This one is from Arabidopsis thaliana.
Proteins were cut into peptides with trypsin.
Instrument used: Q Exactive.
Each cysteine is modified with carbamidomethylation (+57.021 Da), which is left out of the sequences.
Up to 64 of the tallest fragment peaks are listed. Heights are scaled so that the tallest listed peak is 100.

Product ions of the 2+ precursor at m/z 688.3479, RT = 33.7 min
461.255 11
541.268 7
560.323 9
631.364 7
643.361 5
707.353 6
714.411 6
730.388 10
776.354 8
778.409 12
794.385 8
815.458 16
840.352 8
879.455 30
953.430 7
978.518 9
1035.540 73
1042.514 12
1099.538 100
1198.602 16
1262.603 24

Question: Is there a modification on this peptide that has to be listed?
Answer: Yes, the peptide is modified: oxidation on M6.

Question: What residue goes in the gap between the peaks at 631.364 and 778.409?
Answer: The observed gap, 147.045, agrees with the residue mass of methionine (M) with oxidation, 147.035.

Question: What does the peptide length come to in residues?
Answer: It contains 11 residues.

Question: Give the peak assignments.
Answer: 631.364 = y5, 778.409 = y6 +M[Oxidation], 879.455 = y7 +T, 1042.514 = y8 +Y, 1099.538 = y9 +G, 1262.603 = y10 +Y, 714.411 = y6-CH4SO, 815.458 = y7-CH4SO, 978.518 = y8-CH4SO, 1035.540 = y9-CH4SO, 541.268 = y9-H2O^2, 1198.602 = y10-CH4SO

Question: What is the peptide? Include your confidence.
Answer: LYGYTM[Oxidation]EELIK (0.99)

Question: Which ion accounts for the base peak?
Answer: At m/z 1099.538 the ion is y9, which denotes the last 9 residues (GYTMEELIK), charge 1+.

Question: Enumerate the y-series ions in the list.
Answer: y5, y6, y7, y8, y9 and y10.

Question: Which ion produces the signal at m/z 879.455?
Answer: That's y7 at m/z 879.455, in other words the last 7 residues (TMEELIK), charge 1+.